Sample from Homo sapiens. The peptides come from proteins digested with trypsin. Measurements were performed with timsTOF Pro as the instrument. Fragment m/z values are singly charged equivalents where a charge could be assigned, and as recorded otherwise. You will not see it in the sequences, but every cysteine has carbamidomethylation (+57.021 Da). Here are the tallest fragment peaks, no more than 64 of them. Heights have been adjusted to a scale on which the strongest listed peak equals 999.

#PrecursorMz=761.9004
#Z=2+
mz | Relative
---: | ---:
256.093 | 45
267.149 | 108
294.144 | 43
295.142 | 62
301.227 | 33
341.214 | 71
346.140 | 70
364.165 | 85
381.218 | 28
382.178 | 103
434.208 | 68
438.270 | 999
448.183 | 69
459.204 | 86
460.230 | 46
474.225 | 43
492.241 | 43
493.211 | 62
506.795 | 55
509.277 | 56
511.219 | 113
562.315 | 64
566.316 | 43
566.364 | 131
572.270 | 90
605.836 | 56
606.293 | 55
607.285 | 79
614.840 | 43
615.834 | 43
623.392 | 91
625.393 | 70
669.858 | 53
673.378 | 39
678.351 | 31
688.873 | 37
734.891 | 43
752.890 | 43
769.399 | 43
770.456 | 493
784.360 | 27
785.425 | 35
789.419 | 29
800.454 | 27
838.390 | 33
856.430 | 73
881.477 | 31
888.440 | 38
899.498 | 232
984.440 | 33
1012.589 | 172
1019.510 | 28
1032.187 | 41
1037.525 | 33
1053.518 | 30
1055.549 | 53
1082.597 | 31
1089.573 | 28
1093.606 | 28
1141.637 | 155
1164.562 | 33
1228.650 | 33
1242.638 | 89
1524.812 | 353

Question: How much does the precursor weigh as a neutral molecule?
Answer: 1521.786 Da; that is (m/z − 1.00728) times 2.

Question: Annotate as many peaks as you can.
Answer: 438.270 = y4 | 770.456 = y7 | 899.498 = y8 | 1012.589 = y9 | 1141.637 = y10 | 566.364 = y5 | 511.219 = b4 | 267.149 = a2 | 382.178 = b3 | 623.392 = y6 | 364.165 = b3-H2O | 341.214 = y3 | 562.315 = y10-H2O²⁺ | 493.211 = b4-H2O | 295.142 = b2 | 605.836 = y11-H2O²⁺ | 506.795 = y9²⁺ | 606.293 = b5-H2O | 752.890 = precursor-H2O²⁺ | 614.840 = y11²⁺ | 1164.562 = b10-H2O | 1228.650 = y11 | 881.477 = y8-H2O

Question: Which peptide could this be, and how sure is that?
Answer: FFSELEFGKPPPK (confidence 0.99)

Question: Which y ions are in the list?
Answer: y3, y4, y5, y6, y7, y8, y9, y10 and y11.